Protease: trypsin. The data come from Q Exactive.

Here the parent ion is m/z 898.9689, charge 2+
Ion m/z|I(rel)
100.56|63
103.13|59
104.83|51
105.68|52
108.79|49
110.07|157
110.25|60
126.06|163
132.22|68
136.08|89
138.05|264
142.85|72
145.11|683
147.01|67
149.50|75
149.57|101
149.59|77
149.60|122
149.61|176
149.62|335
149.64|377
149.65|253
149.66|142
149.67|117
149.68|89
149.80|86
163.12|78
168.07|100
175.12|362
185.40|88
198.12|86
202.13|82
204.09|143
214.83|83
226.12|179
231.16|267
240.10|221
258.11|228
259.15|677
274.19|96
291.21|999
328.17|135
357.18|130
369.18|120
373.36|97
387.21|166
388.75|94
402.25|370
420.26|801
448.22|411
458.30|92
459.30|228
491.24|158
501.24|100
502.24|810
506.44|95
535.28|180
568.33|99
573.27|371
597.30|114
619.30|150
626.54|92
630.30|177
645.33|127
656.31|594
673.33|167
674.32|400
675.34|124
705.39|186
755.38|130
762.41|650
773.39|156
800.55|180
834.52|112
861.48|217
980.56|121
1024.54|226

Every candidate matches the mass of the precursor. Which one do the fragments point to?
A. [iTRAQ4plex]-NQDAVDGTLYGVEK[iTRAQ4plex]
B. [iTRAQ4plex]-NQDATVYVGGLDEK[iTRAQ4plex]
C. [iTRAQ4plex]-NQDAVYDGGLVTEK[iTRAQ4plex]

Choice B, [iTRAQ4plex]-NQDATVYVGGLDEK[iTRAQ4plex]. The b and y ion matches total 6 for A, 13 for B and 6 for C.

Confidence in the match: 99%
Fragment assignments: 291.21 -> y1; 502.24 -> b3; 420.26 -> y2; 145.11 -> tag ion; 259.15 -> b1; 762.41 -> y6; 656.31 -> b5-H2O; 674.32 -> b5; 573.27 -> b4; 402.25 -> y2-H2O; 231.16 -> a1; 1024.54 -> y8; 861.48 -> y7; 705.39 -> y5; 535.28 -> y3; 387.21 -> b2; 773.39 -> b6; 755.38 -> b6-H2O; 274.19 -> y1-NH3; 136.08 -> imm(Y)